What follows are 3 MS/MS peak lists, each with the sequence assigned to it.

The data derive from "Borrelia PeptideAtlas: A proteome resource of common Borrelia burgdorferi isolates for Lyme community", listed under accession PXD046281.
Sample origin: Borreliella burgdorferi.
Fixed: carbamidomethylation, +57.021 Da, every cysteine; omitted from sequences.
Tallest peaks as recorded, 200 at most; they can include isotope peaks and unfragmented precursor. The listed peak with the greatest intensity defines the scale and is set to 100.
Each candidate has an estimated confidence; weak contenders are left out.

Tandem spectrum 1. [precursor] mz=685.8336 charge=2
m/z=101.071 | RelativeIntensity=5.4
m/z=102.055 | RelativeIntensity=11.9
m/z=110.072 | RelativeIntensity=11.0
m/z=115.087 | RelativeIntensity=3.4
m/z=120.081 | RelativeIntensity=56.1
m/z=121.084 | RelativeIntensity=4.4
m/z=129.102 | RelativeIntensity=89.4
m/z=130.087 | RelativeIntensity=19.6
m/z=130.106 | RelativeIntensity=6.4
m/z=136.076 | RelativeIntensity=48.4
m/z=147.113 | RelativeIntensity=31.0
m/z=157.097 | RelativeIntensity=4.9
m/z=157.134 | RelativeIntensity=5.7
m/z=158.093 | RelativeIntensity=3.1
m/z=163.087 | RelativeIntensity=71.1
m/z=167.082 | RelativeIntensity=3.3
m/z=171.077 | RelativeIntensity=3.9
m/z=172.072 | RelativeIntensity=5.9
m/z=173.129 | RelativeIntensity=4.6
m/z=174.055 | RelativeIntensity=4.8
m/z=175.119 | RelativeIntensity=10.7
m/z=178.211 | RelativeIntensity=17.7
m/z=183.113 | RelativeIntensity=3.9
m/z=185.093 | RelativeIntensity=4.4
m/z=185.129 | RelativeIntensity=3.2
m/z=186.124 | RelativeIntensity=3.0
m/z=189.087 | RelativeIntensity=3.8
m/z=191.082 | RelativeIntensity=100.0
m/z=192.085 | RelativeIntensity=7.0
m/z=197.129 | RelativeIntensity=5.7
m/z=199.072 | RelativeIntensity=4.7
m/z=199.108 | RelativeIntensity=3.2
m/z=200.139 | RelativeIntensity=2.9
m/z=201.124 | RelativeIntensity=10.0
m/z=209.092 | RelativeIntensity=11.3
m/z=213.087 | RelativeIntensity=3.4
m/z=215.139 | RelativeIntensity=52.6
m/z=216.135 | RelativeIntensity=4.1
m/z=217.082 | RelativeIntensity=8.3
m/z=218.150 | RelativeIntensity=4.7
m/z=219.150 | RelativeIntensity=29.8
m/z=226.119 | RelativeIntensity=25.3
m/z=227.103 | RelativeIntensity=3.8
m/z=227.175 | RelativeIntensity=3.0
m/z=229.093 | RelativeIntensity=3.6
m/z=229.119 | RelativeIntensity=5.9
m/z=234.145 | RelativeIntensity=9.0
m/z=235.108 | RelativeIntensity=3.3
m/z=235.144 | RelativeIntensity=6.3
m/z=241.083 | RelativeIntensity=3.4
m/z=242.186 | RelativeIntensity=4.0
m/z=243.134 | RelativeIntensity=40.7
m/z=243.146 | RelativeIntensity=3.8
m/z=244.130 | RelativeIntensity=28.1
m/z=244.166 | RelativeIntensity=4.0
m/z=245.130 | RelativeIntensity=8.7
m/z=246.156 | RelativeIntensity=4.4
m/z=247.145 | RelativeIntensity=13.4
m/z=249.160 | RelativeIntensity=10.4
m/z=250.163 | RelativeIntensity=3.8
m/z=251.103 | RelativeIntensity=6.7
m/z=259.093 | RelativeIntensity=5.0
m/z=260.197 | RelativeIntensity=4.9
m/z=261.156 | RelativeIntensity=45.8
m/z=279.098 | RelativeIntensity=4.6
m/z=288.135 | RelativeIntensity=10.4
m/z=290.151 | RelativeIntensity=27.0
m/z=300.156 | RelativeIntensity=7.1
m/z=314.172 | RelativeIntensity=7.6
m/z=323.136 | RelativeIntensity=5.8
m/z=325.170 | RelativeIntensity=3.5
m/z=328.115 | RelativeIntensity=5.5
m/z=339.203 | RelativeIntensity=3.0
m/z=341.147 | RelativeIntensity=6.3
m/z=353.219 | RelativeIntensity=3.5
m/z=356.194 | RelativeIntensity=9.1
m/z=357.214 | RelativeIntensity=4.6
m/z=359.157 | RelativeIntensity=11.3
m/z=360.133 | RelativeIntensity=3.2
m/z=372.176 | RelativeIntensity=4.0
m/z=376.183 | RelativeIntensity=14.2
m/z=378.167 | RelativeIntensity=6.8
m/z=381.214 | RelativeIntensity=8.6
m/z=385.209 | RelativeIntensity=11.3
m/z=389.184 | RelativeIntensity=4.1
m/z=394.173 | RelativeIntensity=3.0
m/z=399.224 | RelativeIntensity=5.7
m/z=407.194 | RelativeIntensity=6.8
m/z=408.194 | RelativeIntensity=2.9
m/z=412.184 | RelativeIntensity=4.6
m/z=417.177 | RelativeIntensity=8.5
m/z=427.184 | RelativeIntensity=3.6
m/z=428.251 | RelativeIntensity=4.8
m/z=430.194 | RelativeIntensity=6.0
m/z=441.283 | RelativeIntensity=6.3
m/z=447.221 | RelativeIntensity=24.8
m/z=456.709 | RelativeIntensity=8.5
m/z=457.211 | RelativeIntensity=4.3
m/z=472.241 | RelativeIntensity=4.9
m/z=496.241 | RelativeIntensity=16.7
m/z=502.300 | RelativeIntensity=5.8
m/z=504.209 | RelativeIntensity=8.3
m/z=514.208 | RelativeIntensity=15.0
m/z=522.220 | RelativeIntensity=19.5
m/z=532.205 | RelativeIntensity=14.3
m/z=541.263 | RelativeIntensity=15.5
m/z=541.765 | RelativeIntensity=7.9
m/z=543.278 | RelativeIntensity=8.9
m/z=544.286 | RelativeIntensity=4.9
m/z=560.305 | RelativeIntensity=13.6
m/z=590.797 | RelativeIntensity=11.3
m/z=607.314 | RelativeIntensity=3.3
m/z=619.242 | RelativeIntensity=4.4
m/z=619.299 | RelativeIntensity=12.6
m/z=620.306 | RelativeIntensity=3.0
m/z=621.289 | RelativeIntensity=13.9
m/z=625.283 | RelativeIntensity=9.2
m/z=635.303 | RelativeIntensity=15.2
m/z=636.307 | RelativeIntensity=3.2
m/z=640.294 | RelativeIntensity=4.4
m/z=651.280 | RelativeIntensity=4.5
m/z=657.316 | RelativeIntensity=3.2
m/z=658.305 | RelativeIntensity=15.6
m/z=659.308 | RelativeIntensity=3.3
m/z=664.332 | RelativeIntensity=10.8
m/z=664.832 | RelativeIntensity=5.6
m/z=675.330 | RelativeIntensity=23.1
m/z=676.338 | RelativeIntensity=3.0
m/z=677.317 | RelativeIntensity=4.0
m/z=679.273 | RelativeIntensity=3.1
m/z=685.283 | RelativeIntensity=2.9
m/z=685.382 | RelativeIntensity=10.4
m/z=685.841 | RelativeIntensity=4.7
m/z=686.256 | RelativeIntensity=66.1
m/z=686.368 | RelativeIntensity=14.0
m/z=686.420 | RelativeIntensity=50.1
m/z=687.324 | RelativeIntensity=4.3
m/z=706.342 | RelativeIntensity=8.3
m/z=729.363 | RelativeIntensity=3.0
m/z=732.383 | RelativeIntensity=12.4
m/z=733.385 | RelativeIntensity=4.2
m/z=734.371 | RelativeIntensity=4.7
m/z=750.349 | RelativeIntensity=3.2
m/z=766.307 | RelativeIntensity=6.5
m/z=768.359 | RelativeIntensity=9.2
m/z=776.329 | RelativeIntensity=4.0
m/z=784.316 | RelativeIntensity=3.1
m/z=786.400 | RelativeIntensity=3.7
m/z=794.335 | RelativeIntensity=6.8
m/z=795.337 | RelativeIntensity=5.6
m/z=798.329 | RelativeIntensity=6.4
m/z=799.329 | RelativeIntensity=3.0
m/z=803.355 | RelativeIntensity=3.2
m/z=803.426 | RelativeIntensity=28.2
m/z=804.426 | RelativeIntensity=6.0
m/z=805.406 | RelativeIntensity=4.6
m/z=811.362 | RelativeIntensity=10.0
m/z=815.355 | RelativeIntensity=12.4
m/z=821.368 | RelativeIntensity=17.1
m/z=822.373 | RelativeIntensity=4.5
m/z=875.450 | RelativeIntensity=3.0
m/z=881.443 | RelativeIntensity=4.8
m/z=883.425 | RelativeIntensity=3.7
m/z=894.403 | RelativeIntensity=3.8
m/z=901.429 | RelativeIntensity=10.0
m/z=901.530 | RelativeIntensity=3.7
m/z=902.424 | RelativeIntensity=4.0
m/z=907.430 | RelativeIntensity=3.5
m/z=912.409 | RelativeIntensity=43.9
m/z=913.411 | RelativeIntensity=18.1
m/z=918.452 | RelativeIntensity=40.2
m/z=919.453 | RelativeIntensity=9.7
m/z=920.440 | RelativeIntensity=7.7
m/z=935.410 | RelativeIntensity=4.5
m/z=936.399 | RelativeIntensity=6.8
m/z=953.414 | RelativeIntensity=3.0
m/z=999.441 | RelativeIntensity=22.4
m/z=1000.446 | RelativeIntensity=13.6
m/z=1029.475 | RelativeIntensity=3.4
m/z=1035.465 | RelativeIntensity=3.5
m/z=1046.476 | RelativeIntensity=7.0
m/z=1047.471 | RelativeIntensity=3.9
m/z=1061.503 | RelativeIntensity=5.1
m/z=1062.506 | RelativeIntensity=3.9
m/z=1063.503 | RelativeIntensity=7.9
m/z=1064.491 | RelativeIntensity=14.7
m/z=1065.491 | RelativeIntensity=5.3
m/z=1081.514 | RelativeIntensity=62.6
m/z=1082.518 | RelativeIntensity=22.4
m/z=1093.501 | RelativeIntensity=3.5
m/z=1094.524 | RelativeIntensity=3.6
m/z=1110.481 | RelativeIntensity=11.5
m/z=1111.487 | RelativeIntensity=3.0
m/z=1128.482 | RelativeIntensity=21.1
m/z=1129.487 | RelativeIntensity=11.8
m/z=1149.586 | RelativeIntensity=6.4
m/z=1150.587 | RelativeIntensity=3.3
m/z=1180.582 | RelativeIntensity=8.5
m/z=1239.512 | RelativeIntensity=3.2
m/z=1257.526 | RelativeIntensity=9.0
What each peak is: 147.113 = y1 +K, 261.156 = y2 +N, 376.183 = y3 +D, 447.221 = y4 +A, 560.305 = y5 +I, 675.330 = y6 +D, 803.426 = y7 +K, 918.452 = y8 +D, 1081.514 = y9 +Y, 541.263 = y9^2+, 1180.582 = y10 +V, 590.797 = y10^2+, 129.102 = y1-18, 130.087 = y1-17, 243.146 = y2-18, 244.130 = y2-17, 359.157 = y3-17, 430.194 = y4-17, 543.278 = y5-17, 657.316 = y6-18, 658.305 = y6-17, 786.400 = y7-17, 901.429 = y8-17, 1063.503 = y9-18, 1064.491 = y9-17, 300.156 = int(DIA), 357.214 = int(KDI), 378.167 = int(VYD), 407.194 = int(YDK), 428.251 = int(KDIA), 472.241 = int(DKDI), 522.220 = int(YDKD), 120.081 = Imm-F, 136.076 = Imm-Y, 121.084 = Imm-F M+1, 130.106 = y1-18 M+1, 245.130 = y2-17 M+1, 408.194 = int(YDK) M+1, 541.765 = y9^2+ M+1, 544.286 = y5-17 M+1, 659.308 = y6-17 M+1, 676.338 = y6 M+1, 804.426 = y7 M+1, 902.424 = y8-17 M+1, 919.453 = y8 M+1, 1065.491 = y9-17 M+1, 1082.518 = y9 M+1
Interpretation: [Acetyl]-FVYDKDIADNK with an M+1 precursor
Confidence: very strong, 99%
Not ruled out: -
Mods: acetylation on the N-terminus
Calculated monoisotopic mass: 1368.6561 Da

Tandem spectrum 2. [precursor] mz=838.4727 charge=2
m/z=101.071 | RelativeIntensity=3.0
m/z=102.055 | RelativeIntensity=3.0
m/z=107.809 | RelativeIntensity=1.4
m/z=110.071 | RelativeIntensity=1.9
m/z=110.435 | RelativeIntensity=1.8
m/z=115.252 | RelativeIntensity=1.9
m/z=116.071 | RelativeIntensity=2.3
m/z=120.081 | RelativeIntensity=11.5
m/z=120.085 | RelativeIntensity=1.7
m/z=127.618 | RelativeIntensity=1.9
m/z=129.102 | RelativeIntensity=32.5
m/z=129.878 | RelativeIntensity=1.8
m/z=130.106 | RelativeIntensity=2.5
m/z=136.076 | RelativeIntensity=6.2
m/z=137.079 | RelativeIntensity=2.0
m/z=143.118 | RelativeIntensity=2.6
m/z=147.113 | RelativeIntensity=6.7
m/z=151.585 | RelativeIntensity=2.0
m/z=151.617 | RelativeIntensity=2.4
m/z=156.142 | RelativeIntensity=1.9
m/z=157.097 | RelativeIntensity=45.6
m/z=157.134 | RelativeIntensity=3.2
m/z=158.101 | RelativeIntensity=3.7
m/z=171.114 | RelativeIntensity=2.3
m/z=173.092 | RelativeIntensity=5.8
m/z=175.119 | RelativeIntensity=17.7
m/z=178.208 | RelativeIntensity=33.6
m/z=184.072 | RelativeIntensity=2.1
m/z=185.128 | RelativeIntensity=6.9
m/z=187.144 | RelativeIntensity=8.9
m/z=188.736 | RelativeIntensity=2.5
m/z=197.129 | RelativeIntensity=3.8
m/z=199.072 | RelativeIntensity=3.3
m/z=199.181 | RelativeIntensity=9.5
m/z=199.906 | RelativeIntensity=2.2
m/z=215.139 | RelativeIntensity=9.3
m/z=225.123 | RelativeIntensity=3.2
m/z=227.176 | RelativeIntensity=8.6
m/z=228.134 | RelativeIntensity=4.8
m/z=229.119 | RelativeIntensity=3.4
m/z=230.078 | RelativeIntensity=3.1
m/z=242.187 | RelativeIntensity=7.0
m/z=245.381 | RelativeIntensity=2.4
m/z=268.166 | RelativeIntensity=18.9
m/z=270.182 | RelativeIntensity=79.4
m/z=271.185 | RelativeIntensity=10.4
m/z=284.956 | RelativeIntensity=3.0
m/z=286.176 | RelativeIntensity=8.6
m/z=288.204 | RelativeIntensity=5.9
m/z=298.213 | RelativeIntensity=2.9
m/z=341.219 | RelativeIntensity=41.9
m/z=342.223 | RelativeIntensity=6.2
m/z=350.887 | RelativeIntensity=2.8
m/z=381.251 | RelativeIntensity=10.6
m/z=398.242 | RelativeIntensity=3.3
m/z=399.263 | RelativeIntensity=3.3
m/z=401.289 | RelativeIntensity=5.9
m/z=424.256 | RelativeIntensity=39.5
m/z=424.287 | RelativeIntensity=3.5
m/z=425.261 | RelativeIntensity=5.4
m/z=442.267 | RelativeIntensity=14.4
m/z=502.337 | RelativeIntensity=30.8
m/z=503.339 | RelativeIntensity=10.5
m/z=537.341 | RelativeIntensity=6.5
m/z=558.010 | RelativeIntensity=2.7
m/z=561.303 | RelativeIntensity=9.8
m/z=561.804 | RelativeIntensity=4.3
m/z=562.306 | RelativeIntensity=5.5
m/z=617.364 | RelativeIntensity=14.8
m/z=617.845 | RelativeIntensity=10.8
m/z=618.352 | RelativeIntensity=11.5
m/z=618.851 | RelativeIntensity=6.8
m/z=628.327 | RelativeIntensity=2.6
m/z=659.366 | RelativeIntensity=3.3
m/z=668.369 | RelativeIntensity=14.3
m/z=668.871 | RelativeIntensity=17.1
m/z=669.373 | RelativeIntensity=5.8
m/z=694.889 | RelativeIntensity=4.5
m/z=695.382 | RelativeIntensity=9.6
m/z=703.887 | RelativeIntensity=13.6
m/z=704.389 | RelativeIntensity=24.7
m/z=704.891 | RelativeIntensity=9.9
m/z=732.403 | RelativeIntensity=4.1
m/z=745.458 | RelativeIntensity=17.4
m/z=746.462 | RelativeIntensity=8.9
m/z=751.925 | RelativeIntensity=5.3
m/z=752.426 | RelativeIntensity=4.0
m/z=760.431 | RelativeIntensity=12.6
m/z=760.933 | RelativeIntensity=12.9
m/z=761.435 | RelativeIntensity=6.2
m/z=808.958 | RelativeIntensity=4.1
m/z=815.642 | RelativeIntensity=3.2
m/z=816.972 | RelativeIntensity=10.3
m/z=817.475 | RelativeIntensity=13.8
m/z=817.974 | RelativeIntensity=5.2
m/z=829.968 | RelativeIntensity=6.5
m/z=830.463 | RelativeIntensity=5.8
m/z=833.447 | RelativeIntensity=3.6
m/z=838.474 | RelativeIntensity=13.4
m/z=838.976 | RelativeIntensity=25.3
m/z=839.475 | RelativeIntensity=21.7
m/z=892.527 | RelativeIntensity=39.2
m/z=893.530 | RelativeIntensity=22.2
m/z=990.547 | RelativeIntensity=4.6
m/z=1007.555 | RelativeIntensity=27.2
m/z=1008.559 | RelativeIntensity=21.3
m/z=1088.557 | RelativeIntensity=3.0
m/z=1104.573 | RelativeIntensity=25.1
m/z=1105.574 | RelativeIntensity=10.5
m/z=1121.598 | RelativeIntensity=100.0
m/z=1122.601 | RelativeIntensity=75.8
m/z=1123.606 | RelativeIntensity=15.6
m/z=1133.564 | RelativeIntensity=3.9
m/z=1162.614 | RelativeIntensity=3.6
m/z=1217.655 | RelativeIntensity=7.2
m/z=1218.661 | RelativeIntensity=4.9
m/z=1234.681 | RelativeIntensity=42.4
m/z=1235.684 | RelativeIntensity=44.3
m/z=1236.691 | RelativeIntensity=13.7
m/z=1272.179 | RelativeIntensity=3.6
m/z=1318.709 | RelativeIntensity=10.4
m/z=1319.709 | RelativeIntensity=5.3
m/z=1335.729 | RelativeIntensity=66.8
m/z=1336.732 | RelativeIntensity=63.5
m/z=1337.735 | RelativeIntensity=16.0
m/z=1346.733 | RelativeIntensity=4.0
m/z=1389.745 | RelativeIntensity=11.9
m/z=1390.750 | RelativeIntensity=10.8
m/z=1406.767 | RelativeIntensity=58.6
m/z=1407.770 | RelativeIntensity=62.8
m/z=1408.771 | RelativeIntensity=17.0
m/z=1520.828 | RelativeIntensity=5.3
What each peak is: 175.119 = y1 +R, 288.204 = y2 +I, 401.289 = y3 +L, 502.337 = y4 +T, 617.364 = y5 +D, 745.458 = y6 +K, 892.527 = y7 +F, 1007.555 = y8 +D, 1121.598 = y9 +N, 561.303 = y9^2+, 1234.681 = y10 +I, 617.845 = y10^2+, 1335.729 = y11 +T, 668.369 = y11^2+, 1406.767 = y12 +A, 703.887 = y12^2+, 760.431 = y13^2+ +I, 1104.573 = y9-17, 1217.655 = y10-17, 1318.709 = y11-17, 659.366 = y11-18^2+, 1389.745 = y12-17, 694.889 = y12-18^2+, 157.134 = int(IA-28), 173.092 = int(AT), 185.128 = int(IA), 187.144 = int(TI-28), 197.129 = int(TI-18), 199.181 = int(LI-28), 215.139 = int(TI), 227.176 = int(LI), 228.134 = int(IN), 230.078 = int(ND), 268.166 = int(IAT-18), 286.176 = int(IAT), 399.263 = int(IATI), 120.081 = Imm-F, 503.339 = y4 M+1, 561.804 = y9^2+ M+1, 562.306 = y9^2+ M+2, 618.352 = y10^2+ M+1, 618.851 = y10^2+ M+2, 668.871 = y11^2+ M+1, 669.373 = y11^2+ M+2, 695.382 = y12-18^2+ M+1, 704.389 = y12^2+ M+1, 704.891 = y12^2+ M+2, 746.462 = y6 M+1, 760.933 = y13^2+ M+1, 761.435 = y13^2+ M+2, 893.530 = y7 M+1, 1008.559 = y8 M+1, 1105.574 = y9-17 M+1, 1122.601 = y9 M+1, 1123.606 = y9 M+2, 1218.661 = y10-17 M+1, 1235.684 = y10 M+1, 1236.691 = y10 M+2, 1319.709 = y11-17 M+1, 1336.732 = y11 M+1, 1337.735 = y11 M+2, 1390.750 = y12-17 M+1, 1407.770 = y12 M+1, 1408.771 = y12 M+2
Interpretation: [Acetyl]-LIATINDFKDTLIR with an M+1 precursor
Confidence: strong, 90%
Not ruled out: -
Mods: acetylation on the N-terminus
Calculated monoisotopic mass: 1673.9352 Da

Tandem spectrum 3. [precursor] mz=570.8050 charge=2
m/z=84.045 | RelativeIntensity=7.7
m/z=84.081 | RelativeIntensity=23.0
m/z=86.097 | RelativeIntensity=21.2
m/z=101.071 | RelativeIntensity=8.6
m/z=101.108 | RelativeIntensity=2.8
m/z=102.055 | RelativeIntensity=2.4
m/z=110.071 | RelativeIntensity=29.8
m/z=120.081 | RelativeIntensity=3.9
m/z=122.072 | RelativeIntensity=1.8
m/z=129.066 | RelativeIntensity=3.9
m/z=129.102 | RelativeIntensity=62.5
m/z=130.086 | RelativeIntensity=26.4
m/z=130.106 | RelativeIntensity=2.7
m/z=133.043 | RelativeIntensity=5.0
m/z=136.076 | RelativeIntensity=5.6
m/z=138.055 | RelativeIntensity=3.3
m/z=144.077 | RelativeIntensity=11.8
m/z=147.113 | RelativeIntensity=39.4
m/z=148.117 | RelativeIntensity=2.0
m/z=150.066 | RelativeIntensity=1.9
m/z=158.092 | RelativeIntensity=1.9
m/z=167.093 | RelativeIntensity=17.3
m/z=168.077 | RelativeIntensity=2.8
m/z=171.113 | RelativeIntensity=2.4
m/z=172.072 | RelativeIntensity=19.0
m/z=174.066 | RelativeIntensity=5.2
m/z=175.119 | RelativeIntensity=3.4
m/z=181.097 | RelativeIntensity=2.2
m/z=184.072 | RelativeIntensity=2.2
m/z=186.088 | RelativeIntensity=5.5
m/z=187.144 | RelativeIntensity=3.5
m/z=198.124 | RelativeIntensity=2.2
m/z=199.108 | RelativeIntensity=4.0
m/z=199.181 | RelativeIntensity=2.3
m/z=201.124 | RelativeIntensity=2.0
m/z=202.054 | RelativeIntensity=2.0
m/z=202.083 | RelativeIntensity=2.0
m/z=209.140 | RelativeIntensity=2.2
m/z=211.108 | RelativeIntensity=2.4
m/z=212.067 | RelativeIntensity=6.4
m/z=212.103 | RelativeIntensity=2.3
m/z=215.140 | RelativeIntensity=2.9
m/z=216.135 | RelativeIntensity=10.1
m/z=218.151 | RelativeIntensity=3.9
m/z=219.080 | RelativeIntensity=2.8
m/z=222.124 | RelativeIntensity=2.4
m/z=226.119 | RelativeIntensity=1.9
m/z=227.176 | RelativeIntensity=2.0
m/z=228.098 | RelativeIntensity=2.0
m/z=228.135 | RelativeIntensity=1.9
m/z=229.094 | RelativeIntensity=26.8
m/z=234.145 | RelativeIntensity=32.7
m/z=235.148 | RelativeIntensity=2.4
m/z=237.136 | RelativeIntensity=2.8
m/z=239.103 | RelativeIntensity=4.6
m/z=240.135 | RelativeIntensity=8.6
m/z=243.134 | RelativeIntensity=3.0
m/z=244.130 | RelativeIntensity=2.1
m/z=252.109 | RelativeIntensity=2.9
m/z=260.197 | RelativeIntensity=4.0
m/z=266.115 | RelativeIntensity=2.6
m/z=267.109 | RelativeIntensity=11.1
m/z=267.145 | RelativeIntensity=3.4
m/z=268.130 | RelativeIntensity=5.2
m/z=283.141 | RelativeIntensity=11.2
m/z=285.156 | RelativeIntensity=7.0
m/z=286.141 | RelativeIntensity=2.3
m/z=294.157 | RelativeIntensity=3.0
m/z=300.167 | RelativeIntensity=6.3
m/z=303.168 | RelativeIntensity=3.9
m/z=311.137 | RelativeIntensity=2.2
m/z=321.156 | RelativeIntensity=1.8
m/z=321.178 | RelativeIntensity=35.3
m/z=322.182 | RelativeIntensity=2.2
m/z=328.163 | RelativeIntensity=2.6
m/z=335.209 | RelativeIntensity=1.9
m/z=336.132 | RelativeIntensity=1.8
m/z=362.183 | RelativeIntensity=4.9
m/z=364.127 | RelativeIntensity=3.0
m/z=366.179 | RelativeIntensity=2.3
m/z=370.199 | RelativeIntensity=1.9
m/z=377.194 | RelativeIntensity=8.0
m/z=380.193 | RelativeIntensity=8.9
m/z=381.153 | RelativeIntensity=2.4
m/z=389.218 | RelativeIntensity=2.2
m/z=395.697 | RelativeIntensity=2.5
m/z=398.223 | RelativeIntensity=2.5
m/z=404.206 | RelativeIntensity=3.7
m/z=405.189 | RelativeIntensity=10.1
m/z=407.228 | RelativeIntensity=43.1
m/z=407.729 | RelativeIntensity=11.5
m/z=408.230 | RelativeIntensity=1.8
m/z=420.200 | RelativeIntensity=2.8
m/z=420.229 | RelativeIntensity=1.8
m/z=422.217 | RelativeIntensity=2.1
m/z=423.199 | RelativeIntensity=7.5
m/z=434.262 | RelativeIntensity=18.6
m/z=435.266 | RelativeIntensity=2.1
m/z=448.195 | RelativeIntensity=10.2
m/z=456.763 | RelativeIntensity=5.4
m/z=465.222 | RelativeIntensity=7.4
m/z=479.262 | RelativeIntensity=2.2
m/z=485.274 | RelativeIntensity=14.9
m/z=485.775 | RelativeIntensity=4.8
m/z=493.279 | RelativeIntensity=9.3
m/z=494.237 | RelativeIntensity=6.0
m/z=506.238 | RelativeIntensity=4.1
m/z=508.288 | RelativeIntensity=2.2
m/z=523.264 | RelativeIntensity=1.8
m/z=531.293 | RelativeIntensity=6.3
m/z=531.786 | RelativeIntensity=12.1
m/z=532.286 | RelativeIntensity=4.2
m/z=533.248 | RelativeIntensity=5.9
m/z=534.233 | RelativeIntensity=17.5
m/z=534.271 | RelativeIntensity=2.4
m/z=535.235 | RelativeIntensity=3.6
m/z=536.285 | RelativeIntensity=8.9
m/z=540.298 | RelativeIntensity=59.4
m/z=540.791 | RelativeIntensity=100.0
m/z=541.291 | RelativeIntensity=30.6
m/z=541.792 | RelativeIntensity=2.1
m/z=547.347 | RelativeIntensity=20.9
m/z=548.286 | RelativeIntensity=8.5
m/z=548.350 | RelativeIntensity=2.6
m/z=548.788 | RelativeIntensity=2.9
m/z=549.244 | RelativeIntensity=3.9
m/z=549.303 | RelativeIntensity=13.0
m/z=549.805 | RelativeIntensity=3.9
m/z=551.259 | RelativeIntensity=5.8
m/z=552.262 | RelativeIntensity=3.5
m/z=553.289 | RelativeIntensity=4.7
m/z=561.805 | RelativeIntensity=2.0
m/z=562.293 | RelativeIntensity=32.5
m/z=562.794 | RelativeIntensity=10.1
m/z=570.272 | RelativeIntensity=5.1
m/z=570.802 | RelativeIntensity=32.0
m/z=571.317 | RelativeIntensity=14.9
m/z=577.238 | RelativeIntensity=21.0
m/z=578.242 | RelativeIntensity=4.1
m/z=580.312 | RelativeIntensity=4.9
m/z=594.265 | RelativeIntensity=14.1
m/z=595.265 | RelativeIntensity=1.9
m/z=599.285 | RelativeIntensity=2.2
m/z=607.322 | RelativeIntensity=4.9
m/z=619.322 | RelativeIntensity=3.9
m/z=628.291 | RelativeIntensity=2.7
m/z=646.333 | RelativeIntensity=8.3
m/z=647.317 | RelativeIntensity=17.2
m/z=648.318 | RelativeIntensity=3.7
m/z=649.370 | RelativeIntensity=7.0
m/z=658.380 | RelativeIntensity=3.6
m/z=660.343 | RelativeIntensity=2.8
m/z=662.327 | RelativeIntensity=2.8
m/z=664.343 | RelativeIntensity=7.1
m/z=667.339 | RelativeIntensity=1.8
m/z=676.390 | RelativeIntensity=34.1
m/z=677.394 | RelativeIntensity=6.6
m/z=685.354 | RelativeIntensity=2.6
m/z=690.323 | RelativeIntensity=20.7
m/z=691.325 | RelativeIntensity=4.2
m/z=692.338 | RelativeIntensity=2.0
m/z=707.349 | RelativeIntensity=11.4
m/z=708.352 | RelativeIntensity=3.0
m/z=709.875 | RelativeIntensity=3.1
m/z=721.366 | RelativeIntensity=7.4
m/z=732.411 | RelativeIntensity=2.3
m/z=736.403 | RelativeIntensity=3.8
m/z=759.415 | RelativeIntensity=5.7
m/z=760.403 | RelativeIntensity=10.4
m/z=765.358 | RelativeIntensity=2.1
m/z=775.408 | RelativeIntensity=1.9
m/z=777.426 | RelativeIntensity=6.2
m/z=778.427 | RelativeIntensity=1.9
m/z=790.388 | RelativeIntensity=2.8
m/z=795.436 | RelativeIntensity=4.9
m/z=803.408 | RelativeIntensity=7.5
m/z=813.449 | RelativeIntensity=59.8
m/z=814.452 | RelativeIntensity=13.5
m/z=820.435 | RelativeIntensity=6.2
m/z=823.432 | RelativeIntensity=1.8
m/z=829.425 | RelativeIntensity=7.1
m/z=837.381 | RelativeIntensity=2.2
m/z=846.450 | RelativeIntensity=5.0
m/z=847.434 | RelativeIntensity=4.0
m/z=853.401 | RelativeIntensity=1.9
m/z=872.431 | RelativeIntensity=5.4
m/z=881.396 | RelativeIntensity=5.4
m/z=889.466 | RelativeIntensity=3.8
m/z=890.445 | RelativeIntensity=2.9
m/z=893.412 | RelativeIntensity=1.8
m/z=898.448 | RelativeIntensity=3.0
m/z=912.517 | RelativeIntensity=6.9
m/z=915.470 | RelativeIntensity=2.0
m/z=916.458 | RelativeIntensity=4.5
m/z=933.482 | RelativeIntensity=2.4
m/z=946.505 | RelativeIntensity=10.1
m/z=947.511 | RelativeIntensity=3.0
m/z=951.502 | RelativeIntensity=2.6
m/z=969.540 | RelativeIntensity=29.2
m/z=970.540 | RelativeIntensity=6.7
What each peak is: 147.113 = y1 +K, 234.145 = y2 +S, 321.178 = y3 +S, 434.262 = y4 +L, 547.347 = y5 +I, 676.390 = y6 +E, 813.449 = y7 +H, 407.228 = y7^2+, 912.517 = y8 +V, 456.763 = y8^2+, 969.540 = y9 +G, 485.274 = y9^2+, 129.102 = y1-18, 130.086 = y1-17, 216.135 = y2-18, 303.168 = y3-18, 658.380 = y6-18, 795.436 = y7-18, 398.223 = y7-18^2+, 570.802 = parent^2+, 199.181 = int(IL-28), 201.124 = int(LS), 209.140 = int(VH-28), 215.140 = int(EI-28), 227.176 = int(IL), 237.136 = int(VH), 243.134 = int(EI), 267.109 = int(HE), 294.157 = int(GVH), 362.183 = int(HEI-18), 366.179 = int(VHE), 380.193 = int(HEI), 423.199 = int(GVHE), 479.262 = int(VHEI), 493.279 = int(HEIL), 84.045 = Imm-E-18, 84.081 = Imm-K-17, 86.097 = Imm-L/I, 101.108 = Imm-K, 102.055 = Imm-E, 110.071 = Imm-H, 130.106 = y1-18 M+1, 148.117 = y1 M+1, 235.148 = y2 M+1, 322.182 = y3 M+1, 407.729 = y7^2+ M+1, 408.230 = y7^2+ M+2, 435.266 = y4 M+1, 485.775 = y9^2+ M+1, 548.350 = y5 M+1, 677.394 = y6 M+1, 814.452 = y7 M+1, 970.540 = y9 M+1
Interpretation: [Acetyl]-Q[Deamidated]GVHEILSSK
Confidence: strong, 90%
Not ruled out: -
Mods: acetylation on the N-terminus and deamidation on Q1
Calculated monoisotopic mass: 1139.5823 Da